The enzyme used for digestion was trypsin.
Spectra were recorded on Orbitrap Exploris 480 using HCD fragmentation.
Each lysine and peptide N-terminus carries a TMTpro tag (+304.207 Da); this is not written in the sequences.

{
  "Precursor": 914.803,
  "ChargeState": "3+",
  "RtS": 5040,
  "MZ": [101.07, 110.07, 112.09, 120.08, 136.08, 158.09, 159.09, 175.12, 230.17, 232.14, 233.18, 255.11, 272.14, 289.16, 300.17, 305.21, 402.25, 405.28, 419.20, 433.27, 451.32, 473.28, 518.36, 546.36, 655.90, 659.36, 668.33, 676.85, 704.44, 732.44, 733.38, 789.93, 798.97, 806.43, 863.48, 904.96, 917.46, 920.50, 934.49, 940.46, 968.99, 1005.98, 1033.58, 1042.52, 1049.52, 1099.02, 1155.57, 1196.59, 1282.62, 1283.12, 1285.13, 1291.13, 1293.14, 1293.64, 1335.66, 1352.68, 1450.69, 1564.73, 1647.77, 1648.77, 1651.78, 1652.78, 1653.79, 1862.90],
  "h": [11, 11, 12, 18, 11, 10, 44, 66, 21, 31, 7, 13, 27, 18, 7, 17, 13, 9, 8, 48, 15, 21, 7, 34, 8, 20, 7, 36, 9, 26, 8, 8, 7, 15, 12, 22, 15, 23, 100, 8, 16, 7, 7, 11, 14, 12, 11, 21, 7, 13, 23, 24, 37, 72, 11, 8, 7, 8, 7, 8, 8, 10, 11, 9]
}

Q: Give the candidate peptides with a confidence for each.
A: QLWMGLQNDRFDQFWAINR [99%]

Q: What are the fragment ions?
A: [(101.07, "immonium Q"), (112.09, "immonium R-NH3"), (120.08, "immonium F"), (158.09, "y1-NH3"), (159.09, "immonium W"), (175.12, "y1"), (272.14, "y2-NH3"), (289.16, "y2"), (300.17, "LW internal"), (305.21, "cleaved tag"), (402.25, "y3"), (405.28, "a1"), (419.20, "DRF internal"), (433.27, "b1"), (473.28, "y4"), (518.36, "a2"), (546.36, "b2"), (659.36, "y5"), (668.33, "y10-NH3^2+"), (676.85, "y10^2+"), (704.44, "a3"), (732.44, "b3"), (806.43, "y6"), (863.48, "b4"), (904.96, "b12^2+"), (917.46, "y7-NH3"), (920.50, "b5"), (934.49, "y7"), (940.46, "y15^2+"), (968.99, "b13^2+"), (1005.98, "y16^2+"), (1033.58, "b6"), (1042.52, "b14^2+"), (1049.52, "y8"), (1099.02, "y17^2+"), (1155.57, "y18^2+"), (1196.59, "y9"), (1335.66, "y10-NH3"), (1352.68, "y10"), (1450.69, "y11-NH3"), (1564.73, "y12-NH3"), (1862.90, "y15-NH3")]

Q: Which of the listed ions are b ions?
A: b1, b2, b3, b4, b5, b6, b12, b13 and b14.